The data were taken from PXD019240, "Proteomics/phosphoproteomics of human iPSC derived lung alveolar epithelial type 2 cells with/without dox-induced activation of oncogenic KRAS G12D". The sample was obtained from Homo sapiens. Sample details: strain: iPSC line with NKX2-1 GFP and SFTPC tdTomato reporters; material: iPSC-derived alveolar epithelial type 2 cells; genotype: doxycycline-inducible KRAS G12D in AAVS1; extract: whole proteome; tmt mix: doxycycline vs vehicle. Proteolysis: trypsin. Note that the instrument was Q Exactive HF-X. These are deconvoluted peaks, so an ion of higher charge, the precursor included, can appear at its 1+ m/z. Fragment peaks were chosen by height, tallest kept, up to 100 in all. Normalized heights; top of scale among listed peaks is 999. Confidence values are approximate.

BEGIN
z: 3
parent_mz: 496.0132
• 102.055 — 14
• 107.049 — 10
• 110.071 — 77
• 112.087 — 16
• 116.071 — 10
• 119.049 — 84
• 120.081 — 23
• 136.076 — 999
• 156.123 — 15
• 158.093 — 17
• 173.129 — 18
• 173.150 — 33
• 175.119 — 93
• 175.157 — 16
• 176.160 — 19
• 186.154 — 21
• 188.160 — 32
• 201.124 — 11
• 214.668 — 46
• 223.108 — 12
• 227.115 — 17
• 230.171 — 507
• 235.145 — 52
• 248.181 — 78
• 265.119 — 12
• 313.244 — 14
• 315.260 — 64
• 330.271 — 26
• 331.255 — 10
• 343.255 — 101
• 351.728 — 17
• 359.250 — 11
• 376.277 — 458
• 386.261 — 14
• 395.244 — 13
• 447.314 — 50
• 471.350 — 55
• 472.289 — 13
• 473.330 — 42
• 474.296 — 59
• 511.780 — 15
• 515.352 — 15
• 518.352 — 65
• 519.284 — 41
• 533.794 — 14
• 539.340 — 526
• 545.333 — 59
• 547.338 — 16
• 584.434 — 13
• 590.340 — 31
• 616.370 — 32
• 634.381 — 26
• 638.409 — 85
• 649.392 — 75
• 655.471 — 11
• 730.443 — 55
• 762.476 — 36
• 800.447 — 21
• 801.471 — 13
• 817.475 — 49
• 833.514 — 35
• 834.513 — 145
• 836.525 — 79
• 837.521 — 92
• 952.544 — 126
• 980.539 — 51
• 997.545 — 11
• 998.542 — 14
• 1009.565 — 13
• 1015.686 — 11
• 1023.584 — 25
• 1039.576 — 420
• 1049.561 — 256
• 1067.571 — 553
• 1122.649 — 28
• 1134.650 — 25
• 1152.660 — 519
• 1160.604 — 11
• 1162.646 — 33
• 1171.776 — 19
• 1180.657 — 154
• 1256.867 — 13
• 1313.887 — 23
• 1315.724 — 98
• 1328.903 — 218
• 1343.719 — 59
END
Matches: {"K(+229.16)LLASLVK(+229.16)R": "25%", "something else": "75%"}
Precursor neutral mass: 1485.018 Da
Ions assigned: imm. R-NH3 112.09, y1-NH3 158.09, y1 175.12, cleaved tag 230.17, a1 330.27, b2 471.35, y2-NH3 515.35, b3 584.43, b4 655.47, y7 1015.69